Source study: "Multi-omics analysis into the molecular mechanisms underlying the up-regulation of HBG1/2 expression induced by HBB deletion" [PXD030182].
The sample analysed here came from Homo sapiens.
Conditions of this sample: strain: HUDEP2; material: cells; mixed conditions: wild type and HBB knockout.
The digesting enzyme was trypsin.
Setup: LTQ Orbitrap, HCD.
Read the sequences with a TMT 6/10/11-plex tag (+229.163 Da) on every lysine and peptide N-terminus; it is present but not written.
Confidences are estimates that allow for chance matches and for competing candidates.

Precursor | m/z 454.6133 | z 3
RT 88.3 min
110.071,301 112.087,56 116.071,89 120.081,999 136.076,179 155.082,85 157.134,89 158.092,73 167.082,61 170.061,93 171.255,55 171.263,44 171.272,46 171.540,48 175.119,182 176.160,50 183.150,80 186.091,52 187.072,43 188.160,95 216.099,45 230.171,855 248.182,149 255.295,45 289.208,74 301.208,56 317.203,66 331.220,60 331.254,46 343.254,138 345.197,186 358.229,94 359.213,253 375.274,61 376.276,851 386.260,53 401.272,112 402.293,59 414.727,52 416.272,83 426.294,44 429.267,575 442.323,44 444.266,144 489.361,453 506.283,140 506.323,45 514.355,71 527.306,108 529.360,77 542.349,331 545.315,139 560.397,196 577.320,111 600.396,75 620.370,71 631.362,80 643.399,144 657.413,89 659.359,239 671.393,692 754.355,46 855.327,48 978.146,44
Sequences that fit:
- AGALEMALK, 99%
Molecular formula: C55[13C]8H110N12[15N]2O16S
Error: +2.0 ppm
Bonds covered: 8 of 8
Protein match: Polyunsaturated fatty acid lipoxygenase ALOX12 (ALOX12, P18054)
Ions assigned: {"whole tag": 230.171, "b1": 301.208, "b2": 358.229, "y1": 376.276, "a3": 401.272, "b3": 429.267, "y2": 489.361, "a4": 514.355, "b4": 542.349, "y3": 560.397, "a5": 643.399, "b5": 671.393}